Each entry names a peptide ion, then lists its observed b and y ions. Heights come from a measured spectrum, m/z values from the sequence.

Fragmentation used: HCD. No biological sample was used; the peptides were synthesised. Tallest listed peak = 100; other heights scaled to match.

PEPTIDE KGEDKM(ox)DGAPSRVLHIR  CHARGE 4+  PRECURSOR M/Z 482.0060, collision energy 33
m/z 175.119: 55 "y1"
m/z 186.124: 2 "b2"
m/z 288.203: 15 "y2"
m/z 315.166: 5 "b3"
m/z 326.538: 12 "y8^3+"
m/z 353.165: 2 "b6^2+"
m/z 369.224: 2 "y10^3+"
m/z 410.679: 5 "b7^2+"
m/z 425.262: 5 "y3"
m/z 430.193: 15 "b4"
m/z 440.777: 5 "y7^2+"
m/z 456.579: 3 "y12^3+"
m/z 489.304: 93 "y8^2+"
m/z 499.277: 10 "y13^3+"
m/z 524.822: 14 "y9^2+"
m/z 537.619: 11 "y14^3+"
m/z 553.333: 100 "y10^2+"
m/z 558.288: 20 "b5"
m/z 584.302: 2 "b16^3+"
m/z 599.641: 48 "y16^3+"
m/z 610.847: 69 "y11^2+"
m/z 637.414: 4 "y5"
m/z 684.364: 14 "y12^2+"

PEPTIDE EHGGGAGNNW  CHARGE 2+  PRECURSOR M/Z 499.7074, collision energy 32
m/z 205.097: 83 "y1"
m/z 267.109: 100 "b2"
m/z 319.140: 27 "y2"
m/z 324.130: 29 "b3"
m/z 509.210: 64 "b6"
m/z 566.232: 45 "b7"
m/z 680.275: 53 "b8"
m/z 794.318: 55 "b9"

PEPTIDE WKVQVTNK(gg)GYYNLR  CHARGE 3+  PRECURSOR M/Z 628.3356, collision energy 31
m/z 175.119: 8 "y1"
m/z 288.203: 5 "y2"
m/z 315.182: 13 "b2"
m/z 402.246: 12 "y3"
m/z 414.250: 11 "b3"
m/z 514.270: 13 "y7^2+"
m/z 542.309: 6 "b4"
m/z 549.806: 4 "b8^2+"
m/z 565.309: 38 "y4"
m/z 571.291: 7 "y8^2+"
m/z 578.317: 1 "b9^2+"
m/z 621.815: 8 "y9^2+"
m/z 641.377: 7 "b5"
m/z 671.349: 6 "y10^2+"
m/z 728.373: 33 "y5"
m/z 735.378: 3 "y11^2+"
m/z 741.380: 1 "b11^2+"
m/z 742.425: 3 "b6"
m/z 784.913: 9 "y12^2+"
m/z 785.394: 100 "y6"
m/z 848.960: 10 "y13^2+"
m/z 854.944: 4 "b13^2+"
m/z 856.468: 5 "b7"
m/z 1027.532: 8 "y7"
m/z 1141.575: 7 "y8"
m/z 1242.623: 7 "y9"
m/z 1341.691: 4 "y10"

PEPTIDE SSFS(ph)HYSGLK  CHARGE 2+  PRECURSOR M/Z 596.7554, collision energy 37
m/z 147.113: 100 "y1"
m/z 175.071: 22 "b2"
m/z 260.197: 18 "y2"
m/z 317.218: 20 "y3"
m/z 352.690: 11 "y6^2+"
m/z 404.250: 42 "y4"
m/z 567.314: 41 "y5"
m/z 704.373: 19 "y6"
m/z 871.371: 4 "y7"

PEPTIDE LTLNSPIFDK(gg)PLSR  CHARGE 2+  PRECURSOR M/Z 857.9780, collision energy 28
m/z 175.119: 5 "y1"
m/z 215.139: 14 "b2"
m/z 262.151: 5 "y2"
m/z 328.223: 1 "b3"
m/z 375.235: 2 "y3"
m/z 442.266: 8 "b4"
m/z 472.288: 35 "y4"
m/z 488.764: 1 "y7^2+"
m/z 529.298: 16 "b5"
m/z 593.833: 29 "y9^2+"
m/z 626.351: 2 "b6"
m/z 637.349: 14 "y10^2+"
m/z 694.370: 8 "y11^2+"
m/z 714.426: 31 "y5"
m/z 739.435: 3 "b7"
m/z 750.912: 13 "y12^2+"
m/z 801.436: 10 "y13^2+"
m/z 829.453: 22 "y6"
m/z 886.503: 2 "b8"
m/z 976.521: 32 "y7"
m/z 1001.530: 3 "b9"
m/z 1089.605: 8 "y8"
m/z 1186.658: 100 "y9"
m/z 1243.668: 3 "b10"
m/z 1273.690: 28 "y10"
m/z 1387.733: 15 "y11"
m/z 1500.817: 4 "y12"

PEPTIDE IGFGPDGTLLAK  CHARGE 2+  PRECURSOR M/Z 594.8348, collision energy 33
m/z 147.113: 15 "y1"
m/z 171.113: 29 "b2"
m/z 218.150: 25 "y2"
m/z 318.181: 8 "b3"
m/z 331.234: 16 "y3"
m/z 375.203: 9 "b4"
m/z 407.737: 100 "y8^2+"
m/z 436.248: 34 "y9^2+"
m/z 444.318: 13 "y4"
m/z 509.782: 9 "y10^2+"
m/z 545.366: 5 "y5"
m/z 602.387: 33 "y6"
m/z 717.414: 22 "y7"
m/z 745.352: 2 "b8"
m/z 814.467: 50 "y8"
m/z 858.436: 2 "b9"
m/z 871.488: 77 "y9"
m/z 1018.557: 10 "y10"
m/z 1075.578: 39 "y11"

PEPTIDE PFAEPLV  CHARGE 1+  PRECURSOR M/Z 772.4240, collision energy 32
m/z 231.170: 9 "y2"
m/z 245.128: 25 "b2"
m/z 316.166: 36 "b3"
m/z 328.223: 69 "y3"
m/z 445.208: 100 "b4"
m/z 457.266: 7 "y4"
m/z 528.303: 1 "y5"
m/z 542.261: 11 "b5"
m/z 655.345: 14 "b6"

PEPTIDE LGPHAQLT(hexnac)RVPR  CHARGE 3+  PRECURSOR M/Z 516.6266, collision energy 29
m/z 171.113: 10 "b2"
m/z 272.172: 2 "y2"
m/z 371.240: 4 "y3"
m/z 405.224: 8 "b4"
m/z 472.780: 2 "y6^2+"
m/z 476.262: 4 "b5"
m/z 536.809: 23 "y7^2+"
m/z 572.328: 100 "y8^2+"
m/z 640.857: 73 "y9^2+"
m/z 689.383: 58 "y10^2+"
m/z 717.404: 6 "b7"
m/z 717.894: 65 "y11^2+"